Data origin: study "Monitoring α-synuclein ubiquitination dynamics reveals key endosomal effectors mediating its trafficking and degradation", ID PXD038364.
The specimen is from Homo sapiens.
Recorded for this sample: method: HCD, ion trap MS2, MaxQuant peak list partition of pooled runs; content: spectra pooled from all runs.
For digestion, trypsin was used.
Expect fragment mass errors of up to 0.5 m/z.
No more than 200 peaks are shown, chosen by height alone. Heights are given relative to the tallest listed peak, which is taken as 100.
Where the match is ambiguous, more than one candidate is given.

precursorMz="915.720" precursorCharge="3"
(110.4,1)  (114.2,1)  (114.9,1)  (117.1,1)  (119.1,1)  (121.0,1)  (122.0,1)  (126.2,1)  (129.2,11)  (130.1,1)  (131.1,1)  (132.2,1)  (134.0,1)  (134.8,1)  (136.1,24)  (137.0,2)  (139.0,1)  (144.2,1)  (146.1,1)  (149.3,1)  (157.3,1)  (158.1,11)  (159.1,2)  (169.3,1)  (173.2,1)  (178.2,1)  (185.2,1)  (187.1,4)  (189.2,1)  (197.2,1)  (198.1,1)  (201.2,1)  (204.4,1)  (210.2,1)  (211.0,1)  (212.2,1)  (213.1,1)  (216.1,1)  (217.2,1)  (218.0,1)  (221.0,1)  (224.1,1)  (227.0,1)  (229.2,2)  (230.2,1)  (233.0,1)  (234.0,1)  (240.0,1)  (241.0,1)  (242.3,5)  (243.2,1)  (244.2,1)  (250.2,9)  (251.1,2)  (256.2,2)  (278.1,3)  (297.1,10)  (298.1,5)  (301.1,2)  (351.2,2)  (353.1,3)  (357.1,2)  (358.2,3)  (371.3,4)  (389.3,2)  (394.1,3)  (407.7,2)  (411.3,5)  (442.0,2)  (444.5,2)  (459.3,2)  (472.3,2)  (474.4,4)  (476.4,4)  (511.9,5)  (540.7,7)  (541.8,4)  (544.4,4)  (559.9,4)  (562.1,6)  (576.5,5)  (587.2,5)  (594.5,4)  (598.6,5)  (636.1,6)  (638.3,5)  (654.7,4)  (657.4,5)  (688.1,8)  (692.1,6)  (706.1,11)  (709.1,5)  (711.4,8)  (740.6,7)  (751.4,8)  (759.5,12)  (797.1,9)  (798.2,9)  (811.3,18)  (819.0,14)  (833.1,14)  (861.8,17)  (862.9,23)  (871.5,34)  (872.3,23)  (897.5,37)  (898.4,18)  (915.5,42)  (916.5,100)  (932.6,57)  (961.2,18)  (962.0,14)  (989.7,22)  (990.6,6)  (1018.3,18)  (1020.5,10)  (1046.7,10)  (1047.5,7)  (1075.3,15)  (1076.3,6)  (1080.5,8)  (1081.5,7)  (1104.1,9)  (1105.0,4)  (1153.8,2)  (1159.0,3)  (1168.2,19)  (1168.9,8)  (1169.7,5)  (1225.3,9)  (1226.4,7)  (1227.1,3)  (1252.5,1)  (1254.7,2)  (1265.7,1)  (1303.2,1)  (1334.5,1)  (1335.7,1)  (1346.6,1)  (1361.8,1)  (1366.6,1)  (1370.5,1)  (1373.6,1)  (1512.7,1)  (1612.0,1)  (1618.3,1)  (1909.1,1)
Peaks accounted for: 297.1 [y2 +YD] | 411.3 [y3 +N] | 1252.5 [y31²⁺] | 242.3 [b2 +LK] | 472.3 [b9²⁺] | 1080.5 [b10 +H] | 540.7 [b10²⁺] | 740.6 [b17²⁺] | 833.1 [b20²⁺ +GGA] | 861.8 [b21²⁺ +G] | 598.6 [b22³⁺ +A] | 932.6 [b23²⁺ +A] | 961.2 [b24²⁺ +G] | 989.7 [b25²⁺ +G] | 1018.3 [b26²⁺ +G] | 1046.7 [b27²⁺ +G] | 1075.3 [b28²⁺ +G] | 1168.2 [b30²⁺ +GE] | 1225.3 [b31²⁺ +N] | 871.5 [b32³⁺ +Y] | 394.1 [y3-NH3] | 636.1 [y6-H2O] | 1159.0 [b30-H2O²⁺] | 544.4 [a5] | 136.1 [imm. Y]
Candidates, best first: {"LKTDNAGDQHGGGGGGGGGAGAAGGGGGGENYD": "secure, 99%"}
Modifications: none
Elemental formula: C107H161N39O47
Explained intensity: 35%
Backbone bonds with an ion: 16 of 32
Protein match: Heterogeneous nuclear ribonucleoprotein L (HNRNPL, P14866)
Protein's organism: Homo sapiens
Neutral mass: 2744.138 Da
Peptide ends: one end was not made by the enzyme
Residues whose order the peaks leave open: L1-K2, T3-Q9, G18-A20, G29-E30